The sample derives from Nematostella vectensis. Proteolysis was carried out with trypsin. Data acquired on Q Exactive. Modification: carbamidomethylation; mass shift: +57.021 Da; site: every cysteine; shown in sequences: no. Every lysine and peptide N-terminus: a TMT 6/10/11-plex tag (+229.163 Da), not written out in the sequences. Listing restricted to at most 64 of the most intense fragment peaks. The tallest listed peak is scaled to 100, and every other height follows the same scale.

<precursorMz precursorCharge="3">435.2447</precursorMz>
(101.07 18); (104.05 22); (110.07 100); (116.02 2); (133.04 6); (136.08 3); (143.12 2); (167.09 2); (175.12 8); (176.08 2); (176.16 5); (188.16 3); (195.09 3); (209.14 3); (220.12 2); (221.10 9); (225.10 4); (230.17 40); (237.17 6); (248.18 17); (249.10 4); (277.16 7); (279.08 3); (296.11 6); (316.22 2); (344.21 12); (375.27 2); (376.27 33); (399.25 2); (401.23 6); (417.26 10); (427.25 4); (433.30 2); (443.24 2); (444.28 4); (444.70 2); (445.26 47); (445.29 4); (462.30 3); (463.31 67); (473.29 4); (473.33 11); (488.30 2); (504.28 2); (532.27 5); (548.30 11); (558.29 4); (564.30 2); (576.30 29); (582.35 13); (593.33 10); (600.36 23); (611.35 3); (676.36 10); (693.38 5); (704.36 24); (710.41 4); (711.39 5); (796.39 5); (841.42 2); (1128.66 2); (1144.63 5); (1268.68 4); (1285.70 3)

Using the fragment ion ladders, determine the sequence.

Taking the precursor at m/z 435.2447 with its charge of 3+, we get a neutral mass of 1302.712 Da.

y series, reading in from the C-terminus, initial value water plus a proton (19.018):
y1 376.27: +357.25 = K(+229.16)
y2 463.31: +87.04 = S
y3 600.36: +137.05 = H
What is left from the last y ion to MH+: 703.36 = a gap of unknown composition

b ladder, read from the N-terminal end, beginning with a proton (1.007):
b1 344.21: +343.20 = N with the terminal +229.16
b2 445.26: +101.05 = T
b3 576.30: +131.04 = M
b4 704.36: +128.06 = Q
b5 841.42: +137.06 = H
Last b ion to whole peptide (MH+, less water): 444.29 = a gap, perhaps K(+229.16) + S

For the matched peptide, NTMQHSK, the calculated mass is 1302.712 Da.

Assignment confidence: 99%
Peaks accounted for: {"376.27": "y1 +K", "463.31": "y2 +S", "600.36": "y3 +H", "344.21": "b1 +N", "445.26": "b2 +T", "576.30": "b3 +M", "704.36": "b4 +Q", "841.42": "b5 +H", "445.29": "y2-H2O", "582.35": "y3-H2O", "710.41": "y4-H2O", "711.39": "y4-NH3", "427.25": "b2-H2O", "558.29": "b3-H2O", "316.22": "a1", "417.26": "a2", "548.30": "a3", "676.36": "a4", "225.10": "int HS", "101.07": "imm Q", "104.05": "imm M", "110.07": "imm H", "230.17": "cleaved tag"}